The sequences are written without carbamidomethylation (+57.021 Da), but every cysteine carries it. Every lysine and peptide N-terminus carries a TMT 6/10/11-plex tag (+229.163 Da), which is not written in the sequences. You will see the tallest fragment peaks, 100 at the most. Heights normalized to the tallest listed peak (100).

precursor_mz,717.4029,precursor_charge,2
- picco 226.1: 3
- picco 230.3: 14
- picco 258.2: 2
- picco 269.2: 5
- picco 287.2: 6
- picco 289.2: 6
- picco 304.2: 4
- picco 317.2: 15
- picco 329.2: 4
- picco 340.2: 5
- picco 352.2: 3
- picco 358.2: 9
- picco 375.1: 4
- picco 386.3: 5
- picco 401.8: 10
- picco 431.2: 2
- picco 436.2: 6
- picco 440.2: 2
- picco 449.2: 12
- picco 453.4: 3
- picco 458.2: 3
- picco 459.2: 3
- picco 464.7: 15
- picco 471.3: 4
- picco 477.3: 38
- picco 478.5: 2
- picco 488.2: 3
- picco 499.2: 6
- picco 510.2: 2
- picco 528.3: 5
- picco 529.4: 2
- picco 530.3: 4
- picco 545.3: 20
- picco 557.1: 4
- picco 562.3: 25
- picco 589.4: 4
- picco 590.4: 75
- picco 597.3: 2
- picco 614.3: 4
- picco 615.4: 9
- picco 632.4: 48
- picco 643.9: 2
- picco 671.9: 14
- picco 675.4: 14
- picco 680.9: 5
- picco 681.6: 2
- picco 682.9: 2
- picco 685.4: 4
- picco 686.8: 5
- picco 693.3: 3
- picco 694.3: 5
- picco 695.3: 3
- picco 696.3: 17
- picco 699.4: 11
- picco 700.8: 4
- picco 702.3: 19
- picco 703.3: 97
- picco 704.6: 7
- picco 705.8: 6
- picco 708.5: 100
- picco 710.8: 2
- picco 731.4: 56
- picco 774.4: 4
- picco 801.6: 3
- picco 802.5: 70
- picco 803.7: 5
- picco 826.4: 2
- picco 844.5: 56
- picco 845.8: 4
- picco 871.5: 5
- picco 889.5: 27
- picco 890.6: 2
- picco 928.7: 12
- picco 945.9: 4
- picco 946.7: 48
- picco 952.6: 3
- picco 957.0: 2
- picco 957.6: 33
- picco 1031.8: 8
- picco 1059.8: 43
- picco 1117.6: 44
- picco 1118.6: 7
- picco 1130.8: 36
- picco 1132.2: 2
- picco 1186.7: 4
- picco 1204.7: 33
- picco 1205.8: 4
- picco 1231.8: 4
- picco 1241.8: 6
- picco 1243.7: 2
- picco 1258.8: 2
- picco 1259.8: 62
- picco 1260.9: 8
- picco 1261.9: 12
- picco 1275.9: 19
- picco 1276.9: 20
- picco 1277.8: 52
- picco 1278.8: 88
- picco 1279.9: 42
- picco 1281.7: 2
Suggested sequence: SCLIVSGLAER
Match confidence: 99%
Modified residues: only the fixed ones
Calculated mass: 1432.7911 Da
Intensity explained: 65%
Bonds covered: 10 of 10
Protein: Polypyrimidine tract-binding protein 3 (PAPYR_406, A0ABQ8UZY9)
Stretches of unproven order: none
Labelled peaks:
- 287.2: y2-NH3
- 289.2: a1
- 304.2: y2
- 317.2: b1
- 358.2: y3-NH3
- 375.1: y3
- 449.2: a2
- 471.3: y4-NH3
- 477.3: b2
- 478.5: b2 13C
- 528.3: y5-NH3
- 545.3: y5
- 562.3: a3
- 590.4: b3
- 614.3: y6-H2O
- 615.4: y6-NH3
- 632.4: y6
- 675.4: a4
- 685.4: b4-H2O
- 703.3: b4
- 708.5: prec-H2O^2
- 731.4: y7
- 802.5: b5
- 826.4: y8-H2O
- 844.5: y8
- 871.5: b6-H2O
- 889.5: b6
- 890.6: b6 13C
- 928.7: b7-H2O
- 946.7: b7
- 957.6: y9
- 1059.8: b8
- 1117.6: y10
- 1118.6: y10 13C
- 1130.8: b9
- 1231.8: a10
- 1241.8: b10-H2O
- 1259.8: b10
- 1260.9: b10 13C

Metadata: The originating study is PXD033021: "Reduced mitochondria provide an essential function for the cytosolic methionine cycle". Organism of origin: Paratrimastix pyriformis. Conditions of this sample: material: cells; tmt channels: differential centrifugation subcellular fractions (LOPIT). Digest: trypsin. Measured on Orbitrap Fusion (CID). Fragment m/z values are accurate only to about 0.5.